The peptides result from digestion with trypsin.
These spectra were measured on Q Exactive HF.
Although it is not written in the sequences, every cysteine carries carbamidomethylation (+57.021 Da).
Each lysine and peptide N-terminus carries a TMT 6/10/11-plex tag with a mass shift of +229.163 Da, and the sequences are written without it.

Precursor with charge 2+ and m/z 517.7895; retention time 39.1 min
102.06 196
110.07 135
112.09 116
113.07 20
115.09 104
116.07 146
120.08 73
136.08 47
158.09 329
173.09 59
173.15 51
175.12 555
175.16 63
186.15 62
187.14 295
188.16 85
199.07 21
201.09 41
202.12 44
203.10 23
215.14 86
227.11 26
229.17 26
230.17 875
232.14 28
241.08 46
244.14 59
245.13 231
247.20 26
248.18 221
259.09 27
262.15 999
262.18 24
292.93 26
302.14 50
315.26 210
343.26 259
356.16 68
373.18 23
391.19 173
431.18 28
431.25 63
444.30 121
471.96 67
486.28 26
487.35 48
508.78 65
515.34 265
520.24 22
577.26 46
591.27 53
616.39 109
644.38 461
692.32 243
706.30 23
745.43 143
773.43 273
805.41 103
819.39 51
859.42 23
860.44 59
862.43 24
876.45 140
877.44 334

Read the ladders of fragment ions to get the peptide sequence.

The 2+ precursor ion, m/z 517.7895, has neutral mass 1033.564 Da.

Beginning at water plus a proton (19.018), read the y ions from the C-terminus:
y1 175.12: +156.10 = R
y2 262.15: +87.03 = S
y3 391.19: +129.04 = E
y4 520.24: +129.05 = E
y5 591.27: +71.03 = A
y6 692.32: +101.05 = T
Remaining mass between the last y ion and MH+: 342.25 = L/I with the terminal +229.16

b series, read from the N-terminus, starting from a proton (1.007):
b1 343.26: +342.25 = L/I with the terminal +229.16
b2 444.30: +101.04 = T
b3 515.34: +71.04 = A
b4 644.38: +129.04 = E
b5 773.43: +129.05 = E
Last b -> MH+ - H2O (whole peptide): 243.13 = a gap (could be R + S, in either order)

Result: ITAEESR, 1033.561 Da (calculated). Note that the steps do not separate L from I.

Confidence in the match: very strong, 99%
Fragment assignments: y1 (175.12); y2 (262.15); y3 (391.19); y4 (520.24); y5 (591.27); y6 (692.32); b1 (343.26); b2 (444.30); b3 (515.34); b4 (644.38); b5 (773.43); y1-NH3 (158.09); y2-H2O (244.14); y2-NH3 (245.13); y3-H2O (373.18); a1 (315.26); a3 (487.35); a4 (616.39); a5 (745.43); parent-H2O^2 (508.78); internal-TA (173.09); internal-AE (201.09); internal-EE-H2O (241.08); internal-EE (259.09); internal-TAE (302.14); internal-TAEE (431.18); imm(E) (102.06); imm(R-NH3) (112.09); cleaved tag (230.17)